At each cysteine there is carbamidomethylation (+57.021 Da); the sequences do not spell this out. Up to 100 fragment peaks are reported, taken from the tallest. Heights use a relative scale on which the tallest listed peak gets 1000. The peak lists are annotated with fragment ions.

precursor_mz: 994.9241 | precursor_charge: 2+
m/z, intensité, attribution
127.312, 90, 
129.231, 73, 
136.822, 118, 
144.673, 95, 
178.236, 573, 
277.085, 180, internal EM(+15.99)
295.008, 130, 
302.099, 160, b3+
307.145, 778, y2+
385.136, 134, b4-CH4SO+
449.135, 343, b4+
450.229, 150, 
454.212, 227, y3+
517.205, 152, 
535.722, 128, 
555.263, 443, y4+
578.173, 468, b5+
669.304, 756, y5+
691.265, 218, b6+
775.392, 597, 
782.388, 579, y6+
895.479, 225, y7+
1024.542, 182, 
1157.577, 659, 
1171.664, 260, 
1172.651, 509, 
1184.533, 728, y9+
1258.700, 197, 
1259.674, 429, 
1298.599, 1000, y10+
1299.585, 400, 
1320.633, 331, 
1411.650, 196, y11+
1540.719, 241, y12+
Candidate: N(+0.98)GEM(+15.99)ELNCELLNTFCK (high)
Mods: deamidation on N1 and oxidation on M4
Formula: C81H129N21O31S3
Error: +0.6 ppm
Explained intensity: 57%
From protein: E1 ubiquitin-activating enzyme (LOC113501820, A0A7E5WEQ8)
Measured neutral mass: 1987.834 Da
Residues whose order the peaks leave open: N1-E3, C8-E9, C15-K16

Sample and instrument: Organisms in this study: Spodoptera frugiperda and Trichoplusia ni. Sample details: strain: High Five; material: cells; extract: tryptic peptides, high pH reversed-phase prefractionated; method: MaxQuant Andromeda peak list, HCD FTMS. Digestion enzyme: trypsin. Processing: isotope clusters collapsed and converted to charge 1; other peaks left as measured.